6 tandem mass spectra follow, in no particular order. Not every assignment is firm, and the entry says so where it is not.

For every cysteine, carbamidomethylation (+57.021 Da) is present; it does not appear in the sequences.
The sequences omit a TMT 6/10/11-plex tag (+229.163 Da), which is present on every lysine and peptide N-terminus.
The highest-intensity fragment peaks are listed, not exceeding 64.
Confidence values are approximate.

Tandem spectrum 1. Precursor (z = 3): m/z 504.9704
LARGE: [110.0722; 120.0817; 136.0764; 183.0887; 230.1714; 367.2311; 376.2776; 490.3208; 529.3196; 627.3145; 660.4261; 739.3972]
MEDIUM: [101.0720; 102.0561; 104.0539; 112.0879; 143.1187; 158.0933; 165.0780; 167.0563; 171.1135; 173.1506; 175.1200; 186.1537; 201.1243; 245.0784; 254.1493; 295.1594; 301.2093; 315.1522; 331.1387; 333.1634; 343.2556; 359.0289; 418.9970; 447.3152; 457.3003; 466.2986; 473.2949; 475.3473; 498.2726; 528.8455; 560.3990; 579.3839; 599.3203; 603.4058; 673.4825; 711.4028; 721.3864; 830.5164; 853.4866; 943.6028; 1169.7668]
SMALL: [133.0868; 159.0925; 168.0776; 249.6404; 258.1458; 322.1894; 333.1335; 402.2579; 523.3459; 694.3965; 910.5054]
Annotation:
102.0561	imm(E)
104.0539	imm(M)
110.0722	imm(H)
230.1714	whole tag
249.6404	b_2++
367.2311	b_1
376.2776	y_1
473.2949	y_2-NH3
490.3208	y_2
498.2726	b_2
599.3203	a_3
603.4058	y_3
627.3145	b_3
660.4261	y_4
853.4866	b_5
910.5054	b_6
Peptide matches:
#1 HMELIGLNK (99%)

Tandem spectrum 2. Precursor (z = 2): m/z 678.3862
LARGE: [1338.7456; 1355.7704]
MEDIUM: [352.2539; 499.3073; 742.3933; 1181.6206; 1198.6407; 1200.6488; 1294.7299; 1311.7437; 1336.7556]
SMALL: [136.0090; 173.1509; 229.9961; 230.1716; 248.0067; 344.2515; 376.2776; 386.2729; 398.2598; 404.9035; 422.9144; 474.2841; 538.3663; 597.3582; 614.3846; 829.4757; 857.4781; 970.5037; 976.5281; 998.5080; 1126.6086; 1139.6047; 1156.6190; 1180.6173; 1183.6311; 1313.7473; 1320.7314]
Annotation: nothing assigned
Peptide matches: unknown

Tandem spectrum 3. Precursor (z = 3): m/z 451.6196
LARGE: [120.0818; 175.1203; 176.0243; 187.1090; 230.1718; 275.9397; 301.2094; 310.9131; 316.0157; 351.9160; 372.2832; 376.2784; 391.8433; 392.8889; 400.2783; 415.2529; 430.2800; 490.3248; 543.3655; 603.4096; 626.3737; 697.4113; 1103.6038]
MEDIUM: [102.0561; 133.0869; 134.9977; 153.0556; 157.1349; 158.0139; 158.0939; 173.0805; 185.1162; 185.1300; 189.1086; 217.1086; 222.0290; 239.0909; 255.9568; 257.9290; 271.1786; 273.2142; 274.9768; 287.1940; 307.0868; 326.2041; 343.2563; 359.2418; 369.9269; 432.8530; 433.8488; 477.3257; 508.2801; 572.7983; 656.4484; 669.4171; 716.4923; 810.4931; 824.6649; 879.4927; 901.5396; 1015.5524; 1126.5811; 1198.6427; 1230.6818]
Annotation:
102.0561	imm(E)
158.0939	y_1-NH3
175.1203	y_1
230.1718	whole tag
271.1786	y_2-NH3
287.1940	b_1
359.2418	y_3
372.2832	a_2
400.2783	b_2
430.2800	y_4
543.3655	y_5
626.3737	b_4
656.4484	y_6
669.4171	a_5
697.4113	b_5
810.4931	b_6
Peptide matches:
#1 GIPEALIAALR (99%)

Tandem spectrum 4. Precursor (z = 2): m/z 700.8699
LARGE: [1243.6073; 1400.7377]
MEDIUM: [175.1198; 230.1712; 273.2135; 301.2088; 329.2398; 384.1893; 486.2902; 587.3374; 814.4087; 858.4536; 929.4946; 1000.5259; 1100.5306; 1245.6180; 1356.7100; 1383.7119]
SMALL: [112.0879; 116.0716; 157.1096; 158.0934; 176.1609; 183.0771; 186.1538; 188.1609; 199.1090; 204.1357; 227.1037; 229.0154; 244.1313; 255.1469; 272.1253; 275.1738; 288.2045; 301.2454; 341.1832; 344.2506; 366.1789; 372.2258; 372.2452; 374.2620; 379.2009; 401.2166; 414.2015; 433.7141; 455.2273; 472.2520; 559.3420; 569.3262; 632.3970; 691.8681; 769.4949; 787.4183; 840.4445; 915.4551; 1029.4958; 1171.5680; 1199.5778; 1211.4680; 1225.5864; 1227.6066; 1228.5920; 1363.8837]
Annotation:
112.0879	imm(R-NH3)
157.1096	y_1-H2O
158.0934	y_1-NH3
175.1198	y_1
230.1712	whole tag
272.1253	internal-P[Oxidation]SA
273.2135	a_1
301.2088	b_1
344.2506	a_2
372.2452	b_2
384.1893	y_3-NH3
401.2166	y_3
414.2015	internal-P[Oxidation]SAAA
455.2273	y_4-NH3
472.2520	y_4
486.2902	b_3
559.3420	a_4
569.3262	b_4-H2O
587.3374	b_4
691.8681	precursor-H2O++
787.4183	b_6
814.4087	y_8
840.4445	b_7-H2O
858.4536	b_7
915.4551	y_9
929.4946	b_8
1000.5259	b_9
1029.4958	y_10
1100.5306	y_11
1400.7377	precursor
Peptide matches:
#1 AANTP[Oxidation]SAAAPER (75%)

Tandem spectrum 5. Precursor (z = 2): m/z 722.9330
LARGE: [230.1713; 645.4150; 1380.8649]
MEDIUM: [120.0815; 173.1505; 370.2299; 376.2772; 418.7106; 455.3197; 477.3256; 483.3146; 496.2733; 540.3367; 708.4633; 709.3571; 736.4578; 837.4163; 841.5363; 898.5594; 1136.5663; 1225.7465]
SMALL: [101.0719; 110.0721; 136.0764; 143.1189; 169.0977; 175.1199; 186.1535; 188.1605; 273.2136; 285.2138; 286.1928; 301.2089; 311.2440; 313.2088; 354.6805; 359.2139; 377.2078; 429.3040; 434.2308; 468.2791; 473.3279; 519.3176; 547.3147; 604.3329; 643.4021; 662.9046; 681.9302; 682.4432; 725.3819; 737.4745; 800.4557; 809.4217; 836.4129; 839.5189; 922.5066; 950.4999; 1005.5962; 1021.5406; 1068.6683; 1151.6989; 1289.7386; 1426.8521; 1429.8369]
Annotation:
230.1713	whole tag
370.2299	b_2-CH4SO
376.2772	y_1
377.2078	b_1
434.2308	b_2
477.3256	y_2
483.3146	b_3-CH4SO
519.3176	a_3
540.3367	b_4-CH4SO
547.3147	b_3
604.3329	b_4
645.4150	y_4
736.4578	b_6-CH4SO
800.4557	b_6
841.5363	y_6
898.5594	y_7
1005.5962	b_9-CH4SO
1068.6683	y_9
Peptide matches:
#1 M[Oxidation]GIGPVPATK (99%)

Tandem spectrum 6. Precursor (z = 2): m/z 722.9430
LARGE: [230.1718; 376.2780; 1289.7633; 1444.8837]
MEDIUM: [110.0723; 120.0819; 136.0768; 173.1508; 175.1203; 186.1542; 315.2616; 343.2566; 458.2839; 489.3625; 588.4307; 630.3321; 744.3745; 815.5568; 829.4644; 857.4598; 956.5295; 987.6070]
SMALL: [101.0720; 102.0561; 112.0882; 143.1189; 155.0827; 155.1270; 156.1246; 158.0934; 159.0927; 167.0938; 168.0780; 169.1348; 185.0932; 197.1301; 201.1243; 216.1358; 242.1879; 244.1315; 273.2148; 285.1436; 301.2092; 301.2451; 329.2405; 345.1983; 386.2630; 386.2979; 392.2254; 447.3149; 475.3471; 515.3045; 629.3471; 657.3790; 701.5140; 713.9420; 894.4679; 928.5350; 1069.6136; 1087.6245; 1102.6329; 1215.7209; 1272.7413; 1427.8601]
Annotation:
230.1718	whole tag
315.2616	a_1
343.2566	b_1
376.2780	y_1
458.2839	b_2
489.3625	y_2
515.3045	b_3
588.4307	y_3
630.3321	b_4
701.5140	y_4
713.9420	precursor-H2O++
744.3745	b_5
815.5568	y_5
829.4644	a_6
857.4598	b_6
928.5350	a_7
956.5295	b_7
987.6070	y_7
1069.6136	b_8
1102.6329	y_8
1444.8837	precursor
Peptide matches:
#1 LDGDNLVLK (99%)

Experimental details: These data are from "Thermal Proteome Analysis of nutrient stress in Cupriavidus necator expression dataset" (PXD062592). The sample comes from Cupriavidus necator H16. The proteins had been digested by trypsin. Spectra from Q Exactive. The peak lists were processed by MaxQuant, which moves fragments of known charge to their 1+ m/z.